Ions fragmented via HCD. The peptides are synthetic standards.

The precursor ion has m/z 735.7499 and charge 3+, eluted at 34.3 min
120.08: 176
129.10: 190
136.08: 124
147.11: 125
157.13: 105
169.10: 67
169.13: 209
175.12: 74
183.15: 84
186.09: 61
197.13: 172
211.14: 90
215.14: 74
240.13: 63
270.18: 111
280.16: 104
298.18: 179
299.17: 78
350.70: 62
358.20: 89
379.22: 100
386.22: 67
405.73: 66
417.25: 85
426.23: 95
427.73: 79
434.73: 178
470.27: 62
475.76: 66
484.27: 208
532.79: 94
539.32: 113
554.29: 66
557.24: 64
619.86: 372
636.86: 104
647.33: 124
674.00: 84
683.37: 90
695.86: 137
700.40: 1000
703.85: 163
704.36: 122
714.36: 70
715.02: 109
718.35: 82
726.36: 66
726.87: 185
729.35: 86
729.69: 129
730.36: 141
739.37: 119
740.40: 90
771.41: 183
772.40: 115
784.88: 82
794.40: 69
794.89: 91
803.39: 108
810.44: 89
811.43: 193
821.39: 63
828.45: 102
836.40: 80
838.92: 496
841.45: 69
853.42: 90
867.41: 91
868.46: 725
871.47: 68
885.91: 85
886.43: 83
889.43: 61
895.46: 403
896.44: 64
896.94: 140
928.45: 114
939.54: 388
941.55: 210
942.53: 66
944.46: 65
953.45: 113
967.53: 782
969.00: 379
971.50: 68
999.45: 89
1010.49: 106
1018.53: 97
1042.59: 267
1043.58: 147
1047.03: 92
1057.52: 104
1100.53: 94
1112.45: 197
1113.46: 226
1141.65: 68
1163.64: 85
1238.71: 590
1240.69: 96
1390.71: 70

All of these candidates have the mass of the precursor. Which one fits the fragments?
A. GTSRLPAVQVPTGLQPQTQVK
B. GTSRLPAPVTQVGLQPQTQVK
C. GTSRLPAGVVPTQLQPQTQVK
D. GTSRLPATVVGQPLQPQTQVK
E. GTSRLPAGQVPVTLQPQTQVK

Candidate E.

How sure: 99%
Assigned peaks: 129.10: y1-18 | 147.11: y1 | 280.16: PVT-18 internal | 298.18: PVT internal | 350.70: y6^2 | 405.73: y7-18^2 | 426.23: b9-17^2 | 434.73: b9^2 | 475.76: b10-17^2 | 484.27: b10^2 | 532.79: b11^2 | 539.32: PVTLQ internal | 554.29: PQTQV internal | 619.86: y11^2 | 683.37: b7 | 700.40: y6 | 740.40: b8 | 810.44: y7-18 | 811.43: y7-17 | 828.45: y7 | 868.46: b9 | 939.54: a10 | 941.55: y8 | 967.53: b10 | 1042.59: y9 | 1141.65: y10 | 1163.64: b12 | 1238.71: y11